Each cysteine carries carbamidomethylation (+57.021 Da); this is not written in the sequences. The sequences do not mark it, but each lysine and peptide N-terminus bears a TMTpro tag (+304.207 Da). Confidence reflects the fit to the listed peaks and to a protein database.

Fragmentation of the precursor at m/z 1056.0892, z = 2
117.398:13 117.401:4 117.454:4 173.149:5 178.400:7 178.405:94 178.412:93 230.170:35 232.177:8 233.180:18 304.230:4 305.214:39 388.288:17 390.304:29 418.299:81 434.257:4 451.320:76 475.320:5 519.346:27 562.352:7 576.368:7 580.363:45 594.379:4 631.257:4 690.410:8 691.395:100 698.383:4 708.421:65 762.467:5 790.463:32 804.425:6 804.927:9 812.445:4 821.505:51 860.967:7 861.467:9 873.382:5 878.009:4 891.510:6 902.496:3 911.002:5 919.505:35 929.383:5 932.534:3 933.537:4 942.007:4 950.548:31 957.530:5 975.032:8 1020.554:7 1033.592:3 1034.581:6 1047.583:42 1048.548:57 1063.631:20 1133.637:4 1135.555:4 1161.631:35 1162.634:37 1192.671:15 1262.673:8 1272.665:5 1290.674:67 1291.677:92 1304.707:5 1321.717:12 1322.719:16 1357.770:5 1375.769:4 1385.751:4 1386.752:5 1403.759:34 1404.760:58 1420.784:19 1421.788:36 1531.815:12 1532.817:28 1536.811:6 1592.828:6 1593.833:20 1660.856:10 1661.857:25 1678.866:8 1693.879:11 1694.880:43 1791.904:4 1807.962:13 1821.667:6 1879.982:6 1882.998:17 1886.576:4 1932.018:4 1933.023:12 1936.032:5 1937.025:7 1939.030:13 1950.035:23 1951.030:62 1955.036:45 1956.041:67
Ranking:
1) LTGDVEELEIQEK [confident]
Modified residues: only the fixed ones
Elemental formula: C80[13C]14H157N17[15N]4O32
Mass error: -0.8 ppm
Backbone bonds with an ion: 12 of 12
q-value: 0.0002
Observed mass: 2110.164 Da
Order taken from the database: none
Assignments: whole tag (305.21); a1 (390.30); b1 (418.30); y1 (451.32); b2 (519.35); y2-H2O (562.35); b3 (576.37); y2 (580.36); y3-H2O (690.41); b4 (691.40); y3 (708.42); a5 (762.47); b5 (790.46); y4 (821.51); a6 (891.51); b6 (919.51); y5-H2O (932.53); y5-H2O iso1 (933.54); y5 (950.55); a7 (1020.55); precursor-NH3(2+) (1047.58); b7 (1048.55); y6 (1063.63); a8 (1133.64); b8 (1161.63); b8 iso1 (1162.63); y7 (1192.67); a9 (1262.67); b9-H2O (1272.67); b9 (1290.67); b9 iso1 (1291.68); y8 (1321.72); y8 iso1 (1322.72); a10 (1375.77); b10-H2O (1385.75); b10-H2O iso1 (1386.75); b10 (1403.76); y9 (1420.78); b11 (1531.82); y11 (1592.83); b12 (1660.86); y12 (1693.88)

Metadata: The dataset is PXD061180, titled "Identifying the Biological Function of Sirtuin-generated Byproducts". Sample from Homo sapiens. Sample details: strain: HCT116; material: cell lysate; extract: soluble fraction after 48-58 °C heat gradient; multiplexed treatments: water control, O-acetyl-ADP-ribose, ADP-ribose, nicotinamide, NAD, AMP (1 mM each). Peptides were generated by digestion with trypsin. The instrument in this experiment was Orbitrap Fusion Lumos; ions were fragmented by HCD.